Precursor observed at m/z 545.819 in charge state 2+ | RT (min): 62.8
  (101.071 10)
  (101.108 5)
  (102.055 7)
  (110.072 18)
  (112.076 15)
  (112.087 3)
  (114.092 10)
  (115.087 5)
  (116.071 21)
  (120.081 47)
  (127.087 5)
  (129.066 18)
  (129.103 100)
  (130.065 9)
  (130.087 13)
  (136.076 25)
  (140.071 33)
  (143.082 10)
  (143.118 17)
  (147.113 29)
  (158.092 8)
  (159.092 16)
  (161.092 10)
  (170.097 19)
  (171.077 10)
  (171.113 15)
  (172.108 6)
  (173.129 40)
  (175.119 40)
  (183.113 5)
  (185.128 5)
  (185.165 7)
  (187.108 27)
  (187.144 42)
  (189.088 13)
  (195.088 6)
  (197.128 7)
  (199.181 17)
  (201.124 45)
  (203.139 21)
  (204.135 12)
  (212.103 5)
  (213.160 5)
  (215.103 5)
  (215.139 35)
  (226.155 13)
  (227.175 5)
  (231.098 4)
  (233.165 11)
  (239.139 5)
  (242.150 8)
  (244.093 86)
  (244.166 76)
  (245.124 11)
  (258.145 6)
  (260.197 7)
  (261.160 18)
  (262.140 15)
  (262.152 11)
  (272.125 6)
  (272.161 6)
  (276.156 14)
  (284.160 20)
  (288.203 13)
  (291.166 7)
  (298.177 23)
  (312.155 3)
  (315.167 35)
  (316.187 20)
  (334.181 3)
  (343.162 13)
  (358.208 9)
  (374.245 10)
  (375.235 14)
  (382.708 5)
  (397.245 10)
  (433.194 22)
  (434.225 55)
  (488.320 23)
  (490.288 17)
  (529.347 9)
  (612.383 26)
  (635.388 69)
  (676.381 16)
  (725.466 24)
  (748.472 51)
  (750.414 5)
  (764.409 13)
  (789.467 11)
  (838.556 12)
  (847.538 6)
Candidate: AGDVIFLLSR
Probability: 99%
Also possible: none
Modified residues: none | Elemental formula: C50H83N13O14 | Theoretical neutral mass: 1089.6182 Da | Matched intensity: 28% | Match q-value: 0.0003 | Source protein: Neutrophil cytosol factor 4 (NCF4, A0A3Q2HP23) | Location: 270-279 | Protein's organism: Equus caballus | Observed mass: 1089.623 Da
Peak annotations: 175.119 = y1, 262.152 = y2, 375.235 = y3, 488.320 = y4, 635.388 = y5, 748.472 = y6, 847.538 = y7, 129.066 = b2, 244.093 = b3, 343.162 = b4, 158.092 = y1-NH3, 245.124 = y2-NH3, 358.208 = y3-NH3, 101.071 = a2, 315.167 = a4, 272.125 = int GDV, 374.245 = int IFL, 112.087 = Imm-R-NH3, 120.081 = Imm-F

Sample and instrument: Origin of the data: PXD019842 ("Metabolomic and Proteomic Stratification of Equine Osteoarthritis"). The sample was sourced from Equus caballus. Sample conditions: material: synovial fluid; extract: ProteoMiner depleted. The peptides come from proteins digested with trypsin. Instrument: Q Exactive.